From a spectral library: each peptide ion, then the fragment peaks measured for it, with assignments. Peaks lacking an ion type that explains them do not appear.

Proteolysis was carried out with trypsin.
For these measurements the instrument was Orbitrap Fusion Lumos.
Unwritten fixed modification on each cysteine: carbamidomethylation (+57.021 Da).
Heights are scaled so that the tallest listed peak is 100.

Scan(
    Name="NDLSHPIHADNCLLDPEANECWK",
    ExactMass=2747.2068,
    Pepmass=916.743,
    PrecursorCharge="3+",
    peak_mz=[1033.437,1374.583,1214.552,807.339,1346.588,493.222,230.077,1100.506,110.071,1148.463,914.445,567.251,1261.550,736.307,343.160,936.390,622.266,539.257,1357.557,412.183,549.245,333.193,777.390,701.255,1374.605,648.309,227.102,133.042],
    intensity=[100.0,38.0,35.1,30.4,29.7,18.5,17.0,16.0,14.7,12.6,12.2,12.0,11.9,11.6,10.1,8.5,8.4,8.0,7.7,7.6,7.4,7.3,6.9,6.5,6.4,6.3,6.1,5.6],
    ann=["y8+","b12+","b11+","y6+","a12+","y3+","b2+","b10+","imm. H","y9+","b8+","b5+","y10+","y5+","b3+","y7+","y4+","a5+","b12-NH3+","b4-H2O+","b5-H2O+","y2+","b7+","int PEANEC","prec++","int PIHADN","int PE","imm. C(cam)"]
)
Assignment confidence: very high

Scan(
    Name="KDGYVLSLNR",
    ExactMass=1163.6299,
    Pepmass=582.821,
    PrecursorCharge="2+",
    peak_mz=[1036.538,1164.637,921.514,602.360,701.429,489.277,175.119,244.129,864.496,136.075,226.119,535.283,336.120,1019.511,227.102,272.135,402.247,563.284,101.107,284.122,435.187,158.092,585.335],
    intensity=[100.0,96.1,77.5,49.7,43.8,20.4,13.4,12.5,11.7,9.6,9.2,8.1,6.0,5.4,5.2,4.9,4.5,4.5,3.9,3.5,3.3,3.0,2.7],
    ann=["y9+","prec+","y8+","y5+","y6+","y4+","y1+","b2+","y7+","imm. Y","b2-H2O+","a5+","int DGY","y9-NH3+","b2-NH3+","y2-NH3+","y3+","b5+","a1+","b3-NH3+","int DGYV","y1-NH3+","y5-NH3+"]
)
Assignment confidence: very high

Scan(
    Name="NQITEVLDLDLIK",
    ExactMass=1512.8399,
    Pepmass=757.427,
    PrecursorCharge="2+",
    peak_mz=[243.108,1158.658,226.082,356.191,829.502,457.228,928.568,1057.609,601.390,716.416,488.306,330.166,373.279,339.164,342.201,344.142,147.112,231.097,260.196,443.252,229.118,440.213],
    intensity=[100.0,67.0,39.7,32.7,26.3,24.6,24.4,21.5,20.8,18.2,13.5,10.6,9.9,8.7,8.7,8.6,8.0,7.4,6.9,6.5,5.9,5.3],
    ann=["b2+","y10+","b2-NH3+","b3+","y7+","int EVLD","y8+","y9+","y5+","y6+","y4+","int TEV","y3+","b3-NH3+","int EVL","int DLD","y1+","int TE","y2+","int ITEV","int EV","b4-NH3+"]
)
Assignment confidence: very high